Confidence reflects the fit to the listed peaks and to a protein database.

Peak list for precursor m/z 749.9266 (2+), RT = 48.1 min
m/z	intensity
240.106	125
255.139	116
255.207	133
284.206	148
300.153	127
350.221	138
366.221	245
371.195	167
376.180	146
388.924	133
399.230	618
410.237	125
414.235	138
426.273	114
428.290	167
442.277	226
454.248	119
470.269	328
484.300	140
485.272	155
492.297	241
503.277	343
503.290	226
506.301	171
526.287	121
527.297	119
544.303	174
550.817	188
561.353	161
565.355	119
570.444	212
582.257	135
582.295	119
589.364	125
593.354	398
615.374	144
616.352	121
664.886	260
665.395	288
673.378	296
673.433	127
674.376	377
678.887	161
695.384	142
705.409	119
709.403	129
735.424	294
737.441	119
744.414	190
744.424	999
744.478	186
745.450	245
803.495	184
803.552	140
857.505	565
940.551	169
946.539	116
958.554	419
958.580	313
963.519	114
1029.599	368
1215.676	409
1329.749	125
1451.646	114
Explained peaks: y3 366.221, y4 503.277, y5 616.352, y6 673.378, y7 744.414, y8 857.505, y9 958.554, y10 1029.599, y11^2 550.817, y12 1215.676, y13^2 664.886, b4 399.230, b5 470.269, y9-18 940.551, y10-18^2 506.301, y14-18^2 705.409, int. LDAA 371.195
Potential peptides:
1. AVLDAATIAGLHPLH (0.99)
Modified residues: none
Formula: C68H111N19O19
Theoretical neutral mass: 1497.8304 Da
Precursor error: +5.5 ppm
Matched intensity: 36%
Precursor neutral mass: 1497.839 Da
Specificity: one end was not made by the enzyme

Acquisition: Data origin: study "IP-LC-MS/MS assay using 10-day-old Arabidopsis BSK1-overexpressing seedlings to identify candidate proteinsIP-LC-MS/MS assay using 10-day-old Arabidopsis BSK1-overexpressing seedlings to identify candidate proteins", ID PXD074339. The sample was sourced from Arabidopsis thaliana. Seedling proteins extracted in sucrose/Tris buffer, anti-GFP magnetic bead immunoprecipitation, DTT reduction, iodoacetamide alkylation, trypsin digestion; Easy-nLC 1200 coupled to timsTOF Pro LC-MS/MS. Sample details: material: seedlings; time: 10 days; extract: anti-GFP immunoprecipitation. Enzymatic digestion was performed using trypsin. The peptide ions were fragmented by CID; the mass spectrometer was timsTOF Pro.